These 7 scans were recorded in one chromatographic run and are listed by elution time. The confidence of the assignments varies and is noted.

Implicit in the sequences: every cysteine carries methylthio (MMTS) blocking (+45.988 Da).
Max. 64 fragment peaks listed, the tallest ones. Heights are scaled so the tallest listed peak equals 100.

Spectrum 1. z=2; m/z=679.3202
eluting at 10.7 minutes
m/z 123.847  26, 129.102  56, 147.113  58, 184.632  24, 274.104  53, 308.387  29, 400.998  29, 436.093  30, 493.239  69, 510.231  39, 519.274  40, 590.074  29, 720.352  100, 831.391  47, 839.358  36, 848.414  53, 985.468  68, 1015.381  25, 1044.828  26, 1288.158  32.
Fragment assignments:
147.113 → y1
519.274 → y5
720.352 → y8
848.414 → y9
985.468 → y10
493.239 → y10(2+)
274.104 → b3
510.231 → b5
839.358 → b9
129.102 → y1-H2O
831.391 → y9-NH3
Best match: SEGVHQGGSPSSTK (prob. 90%)
Monoisotopic mass: 1356.6270 Da | Precursor error: -0.8 ppm | Share of listed intensity explained: 71% | Cleavages seen: 6 of 13 | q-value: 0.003 | Order not shown by the fragments: S1-G3, G7-S9, P10-T13

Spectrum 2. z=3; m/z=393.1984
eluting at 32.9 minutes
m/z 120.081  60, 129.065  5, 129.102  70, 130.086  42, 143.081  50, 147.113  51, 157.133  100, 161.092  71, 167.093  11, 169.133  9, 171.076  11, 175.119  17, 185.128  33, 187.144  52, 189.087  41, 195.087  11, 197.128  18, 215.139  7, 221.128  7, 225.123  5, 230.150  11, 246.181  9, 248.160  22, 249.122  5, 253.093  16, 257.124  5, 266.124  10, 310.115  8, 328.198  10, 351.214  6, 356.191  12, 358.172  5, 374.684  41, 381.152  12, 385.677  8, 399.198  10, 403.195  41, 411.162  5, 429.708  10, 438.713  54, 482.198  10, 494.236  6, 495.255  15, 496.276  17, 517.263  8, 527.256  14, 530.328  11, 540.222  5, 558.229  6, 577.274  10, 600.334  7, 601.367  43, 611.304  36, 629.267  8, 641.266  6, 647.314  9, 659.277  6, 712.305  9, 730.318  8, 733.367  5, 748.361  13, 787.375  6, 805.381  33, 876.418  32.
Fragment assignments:
147.113 → y1
248.160 → y2
496.276 → y4
611.304 → y5
748.361 → y6
374.684 → y6(2+)
805.381 → y7
403.195 → y7(2+)
876.418 → y8
438.713 → y8(2+)
495.255 → y9(2+)
189.087 → b2
129.102 → y1-H2O
130.086 → y1-NH3
230.150 → y2-H2O
787.375 → y7-H2O
429.708 → y8-H2O(2+)
171.076 → b2-H2O
161.092 → a2
129.065 → internal-AG
157.133 → internal-LA-CO
167.093 → internal-GH-CO
185.128 → internal-LA
187.144 → internal-TL-CO
195.087 → internal-GH
197.128 → internal-TL-H2O
215.139 → internal-TL
221.128 → internal-TF-CO
249.122 → internal-TF
253.093 → internal-HD
266.124 → internal-AGH
310.115 → internal-GHD
381.152 → internal-AGHD
411.162 → internal-GHDT
120.081 → immonium F
Best match: STLAGHDTFTK (prob. 75%)

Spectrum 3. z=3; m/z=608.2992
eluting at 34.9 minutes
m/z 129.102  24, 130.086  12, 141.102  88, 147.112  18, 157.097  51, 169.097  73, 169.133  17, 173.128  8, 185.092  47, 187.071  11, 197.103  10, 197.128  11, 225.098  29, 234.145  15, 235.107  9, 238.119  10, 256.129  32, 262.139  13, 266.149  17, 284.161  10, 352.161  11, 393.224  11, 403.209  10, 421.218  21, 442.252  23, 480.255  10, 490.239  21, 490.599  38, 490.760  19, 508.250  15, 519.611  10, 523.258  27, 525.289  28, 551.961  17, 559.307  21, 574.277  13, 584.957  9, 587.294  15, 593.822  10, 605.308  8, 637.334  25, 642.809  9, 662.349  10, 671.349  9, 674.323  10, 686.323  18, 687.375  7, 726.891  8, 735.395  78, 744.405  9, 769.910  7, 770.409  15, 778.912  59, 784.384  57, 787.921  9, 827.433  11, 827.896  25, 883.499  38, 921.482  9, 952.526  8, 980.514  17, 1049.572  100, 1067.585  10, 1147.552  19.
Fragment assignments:
147.112 → y1
234.145 → y2
559.307 → y5
883.499 → y8
442.252 → y8(2+)
1147.552 → y10
574.277 → y10(2+)
642.809 → y11(2+)
686.323 → y12(2+)
784.384 → y14(2+)
523.258 → y14(3+)
827.896 → y15(2+)
169.097 → b2
256.129 → b3
129.102 → y1-H2O
130.086 → y1-NH3
952.526 → y9-H3PO4
1049.572 → y10-H3PO4
525.289 → y10-H3PO4(2+)
593.822 → y11-H3PO4(2+)
637.334 → y12-H3PO4(2+)
735.395 → y14-H3PO4(2+)
778.912 → y15-H3PO4(2+)
827.433 → y16-H3PO4(2+)
238.119 → b3-H2O
141.102 → a2
157.097 → internal-PS-CO
169.133 → internal-PV-CO
185.092 → internal-PS
197.103 → internal-SH-CO
197.128 → internal-PV
225.098 → internal-SH
266.149 → internal-SPV-H2O
284.161 → internal-SPV
421.218 → internal-PVSH
Best match: APSPVSHPS[Phospho]PARPEVSK (prob. 99%)
Monoisotopic mass: 1821.8775 Da | Precursor error: -0.9 ppm | Share of listed intensity explained: 75% | Cleavages seen: 9 of 16 | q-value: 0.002 | Order not shown by the fragments: A1-P2, P4-V5, P8-S9, P10-R12, P13-V15

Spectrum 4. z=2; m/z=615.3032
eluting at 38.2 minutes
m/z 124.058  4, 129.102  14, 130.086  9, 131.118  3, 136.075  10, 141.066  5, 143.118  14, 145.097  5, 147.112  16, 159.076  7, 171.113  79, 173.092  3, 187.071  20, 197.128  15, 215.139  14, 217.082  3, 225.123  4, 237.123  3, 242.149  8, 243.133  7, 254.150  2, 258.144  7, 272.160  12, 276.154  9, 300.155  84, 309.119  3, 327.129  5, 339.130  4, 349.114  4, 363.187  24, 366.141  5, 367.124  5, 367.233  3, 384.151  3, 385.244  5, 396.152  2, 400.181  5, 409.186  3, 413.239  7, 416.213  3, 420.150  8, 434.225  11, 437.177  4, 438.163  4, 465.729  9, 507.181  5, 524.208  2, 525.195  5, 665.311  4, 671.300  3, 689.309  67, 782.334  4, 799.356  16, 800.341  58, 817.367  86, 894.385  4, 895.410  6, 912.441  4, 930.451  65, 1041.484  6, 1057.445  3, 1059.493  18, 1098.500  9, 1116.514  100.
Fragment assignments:
147.112 → y1
276.154 → y2
363.187 → y3
434.225 → y4
689.309 → y7
817.367 → y8
409.186 → y8(2+)
930.451 → y9
465.729 → y9(2+)
1059.493 → y10
1116.514 → y11
171.113 → b2
300.155 → b3
413.239 → b4
129.102 → y1-H2O
130.086 → y1-NH3
258.144 → y2-H2O
416.213 → y4-H2O
671.300 → y7-H2O
799.356 → y8-H2O
800.341 → y8-NH3
400.181 → y8-H2O(2+)
912.441 → y9-H2O
1041.484 → y10-H2O
1098.500 → y11-H2O
143.118 → a2
272.160 → a3
385.244 → a4
141.066 → internal-GT-H2O
145.097 → internal-TA-CO
159.076 → internal-GT
173.092 → internal-TA
187.071 → internal-GE
215.139 → internal-EL-CO
217.082 → internal-SE
225.123 → internal-EL-H2O
242.149 → internal-LQ
243.133 → internal-EL
327.129 → internal-N[Ammonia-loss]GTA
384.151 → internal-QN[Ammonia-loss]GT
Best match: IGELQN[Ammonia-loss]GTASEK (prob. 70%)

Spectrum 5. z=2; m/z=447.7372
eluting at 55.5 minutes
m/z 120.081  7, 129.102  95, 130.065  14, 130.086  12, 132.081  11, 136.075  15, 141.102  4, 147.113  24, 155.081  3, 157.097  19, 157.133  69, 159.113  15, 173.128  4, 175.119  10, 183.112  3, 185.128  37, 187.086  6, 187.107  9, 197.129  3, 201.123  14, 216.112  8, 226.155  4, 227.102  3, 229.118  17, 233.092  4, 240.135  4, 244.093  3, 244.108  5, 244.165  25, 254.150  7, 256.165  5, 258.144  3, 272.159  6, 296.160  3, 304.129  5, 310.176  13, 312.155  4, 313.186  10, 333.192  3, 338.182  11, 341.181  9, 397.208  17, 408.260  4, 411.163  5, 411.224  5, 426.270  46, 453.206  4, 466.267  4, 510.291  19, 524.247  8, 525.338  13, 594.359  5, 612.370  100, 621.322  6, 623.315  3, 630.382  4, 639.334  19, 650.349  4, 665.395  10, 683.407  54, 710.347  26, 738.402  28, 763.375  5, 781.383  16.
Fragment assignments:
147.113 → y1
244.165 → y2
411.163 → y3
524.247 → y4
623.315 → y5
710.347 → y6
781.383 → y7
185.128 → b2
272.159 → b3
129.102 → y1-H2O
130.086 → y1-NH3
226.155 → y2-H2O
313.186 → y3-H3PO4
426.270 → y4-H3PO4
525.338 → y5-H3PO4
612.370 → y6-H3PO4
683.407 → y7-H3PO4
763.375 → y7-H2O
254.150 → b3-H2O
157.133 → a2
159.113 → internal-SV-CO
187.107 → internal-SV
240.135 → internal-ASV-H2O
258.144 → internal-ASV
Best match: LASVIS[Phospho]PK (prob. 99%)
Monoisotopic mass: 893.4623 Da | Precursor error: -2.8 ppm | Share of listed intensity explained: 64% | Cleavages seen: 7 of 7 | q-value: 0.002 | Order not shown by the fragments: none

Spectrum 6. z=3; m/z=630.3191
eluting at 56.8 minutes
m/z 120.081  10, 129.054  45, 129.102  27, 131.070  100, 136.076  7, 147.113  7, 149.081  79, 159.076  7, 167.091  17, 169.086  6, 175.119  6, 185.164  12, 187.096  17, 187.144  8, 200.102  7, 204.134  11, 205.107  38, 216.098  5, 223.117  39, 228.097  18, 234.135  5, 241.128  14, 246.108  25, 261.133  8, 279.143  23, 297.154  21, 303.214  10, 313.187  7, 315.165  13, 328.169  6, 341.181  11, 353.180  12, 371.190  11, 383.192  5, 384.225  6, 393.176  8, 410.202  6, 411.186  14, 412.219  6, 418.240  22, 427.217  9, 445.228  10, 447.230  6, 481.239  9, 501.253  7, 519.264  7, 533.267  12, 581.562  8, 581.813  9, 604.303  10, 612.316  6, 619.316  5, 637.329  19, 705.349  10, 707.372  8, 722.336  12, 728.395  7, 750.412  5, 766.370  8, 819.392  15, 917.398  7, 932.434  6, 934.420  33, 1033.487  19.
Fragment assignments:
147.113 → y1
204.134 → y2
481.239 → y5
637.329 → y7
750.412 → y8
129.102 → y1-H2O
120.081 → immonium F
136.076 → immonium Y
Best match: KATNNFSASSQIGVGGYGK via the M+3 peak (prob. 75%)

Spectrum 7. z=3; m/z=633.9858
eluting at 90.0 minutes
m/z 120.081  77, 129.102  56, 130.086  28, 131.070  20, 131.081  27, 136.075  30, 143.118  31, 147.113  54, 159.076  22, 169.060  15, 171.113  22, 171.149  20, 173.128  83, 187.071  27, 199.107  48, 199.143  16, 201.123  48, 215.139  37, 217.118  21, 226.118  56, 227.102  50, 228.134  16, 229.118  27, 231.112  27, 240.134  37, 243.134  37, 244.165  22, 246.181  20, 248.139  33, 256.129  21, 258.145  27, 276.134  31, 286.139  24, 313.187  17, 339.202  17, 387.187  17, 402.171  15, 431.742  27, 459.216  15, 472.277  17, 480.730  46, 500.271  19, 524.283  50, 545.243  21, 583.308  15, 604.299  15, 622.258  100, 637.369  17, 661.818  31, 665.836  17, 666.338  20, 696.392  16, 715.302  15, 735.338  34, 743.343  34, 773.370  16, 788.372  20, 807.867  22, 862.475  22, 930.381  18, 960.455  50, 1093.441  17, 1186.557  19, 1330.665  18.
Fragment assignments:
147.113 → y1
244.165 → y2
622.258 → y5
735.338 → y6
960.455 → y8
480.730 → y8(2+)
1186.557 → y10
243.134 → b2
387.187 → b4
500.271 → b5
129.102 → y1-H2O
130.086 → y1-NH3
313.187 → y3-H3PO4
524.283 → y5-H3PO4
637.369 → y6-H3PO4
862.475 → y8-H3PO4
431.742 → y8-H3PO4(2+)
696.392 → b7-H2O
215.139 → a2
472.277 → a5
240.134 → internal-SGI-H2O
258.145 → internal-SGI
339.202 → internal-PQI
Best match: LESGILTPEPQIPNS[Phospho]PK (prob. 98%)
Monoisotopic mass: 1898.9391 Da | Precursor error: -1.8 ppm | Share of listed intensity explained: 41% | Cleavages seen: 9 of 16 | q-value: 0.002 | Order not shown by the fragments: L1-E2, S3-G4, L6-T7, P8-E9, P10-Q11, P13-S15

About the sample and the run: This sample is of Marchantia polymorpha origin. The digesting enzyme was trypsin. Fragmentation: HCD; instrument: Orbitrap Exploris 480.